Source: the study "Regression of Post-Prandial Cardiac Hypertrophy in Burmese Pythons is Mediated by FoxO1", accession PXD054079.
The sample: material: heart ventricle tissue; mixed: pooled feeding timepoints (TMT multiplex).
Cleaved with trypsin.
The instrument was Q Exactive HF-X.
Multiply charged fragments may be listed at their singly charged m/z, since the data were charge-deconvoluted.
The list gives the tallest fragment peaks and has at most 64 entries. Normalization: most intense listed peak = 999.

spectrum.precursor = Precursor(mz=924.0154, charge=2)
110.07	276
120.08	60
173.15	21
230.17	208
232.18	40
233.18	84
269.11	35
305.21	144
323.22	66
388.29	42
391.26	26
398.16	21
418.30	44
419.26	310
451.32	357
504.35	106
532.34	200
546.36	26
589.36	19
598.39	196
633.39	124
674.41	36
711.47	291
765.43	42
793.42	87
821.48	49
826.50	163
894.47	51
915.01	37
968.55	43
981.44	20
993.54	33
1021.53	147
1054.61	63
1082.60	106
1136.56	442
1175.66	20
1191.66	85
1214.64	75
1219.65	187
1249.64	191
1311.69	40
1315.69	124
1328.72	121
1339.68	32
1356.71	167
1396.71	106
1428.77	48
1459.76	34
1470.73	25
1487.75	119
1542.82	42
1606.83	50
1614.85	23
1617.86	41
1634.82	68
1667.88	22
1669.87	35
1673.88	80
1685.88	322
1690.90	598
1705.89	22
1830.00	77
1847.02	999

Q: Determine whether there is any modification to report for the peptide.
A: Yes, list a TMTpro tag on the N-terminus, carbamidomethylation on C4 and a TMTpro tag on K10.

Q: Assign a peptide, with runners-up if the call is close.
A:
1. [TMTpro]-NITC[Carbamidomethyl]EVDLFK[TMTpro] - 0.99

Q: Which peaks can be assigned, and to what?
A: imm(F) 120.08 | intact tag 305.21 | a1 391.26 | b1 419.26 | y1 451.32 | a2 504.35 | b2 532.34 | y2 598.39 | b3 633.39 | y3 711.47 | a4 765.43 | b4 793.42 | y4 826.50 | prec-H2O²⁺ 915.01 | a6 993.54 | b6 1021.53 | y6 1054.61 | b7 1136.56 | y7 1214.64 | b8 1249.64 | y8 1315.69 | b9 1396.71 | y9 1428.77 | prec 1847.02

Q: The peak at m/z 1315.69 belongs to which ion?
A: The peak at m/z 1315.69 belongs to y8, i.e. the last 8 residues (TCEVDLFK), charge 1+.

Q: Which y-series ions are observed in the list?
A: y1, y2, y3, y4, y6, y7, y8 and y9.

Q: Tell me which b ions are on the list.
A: b1, b2, b3, b4, b6, b7, b8 and b9.

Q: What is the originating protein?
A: polyribonucleotide nucleotidyltransferase (PNPT1, A0A9F2RDT2), residues 386 to 395.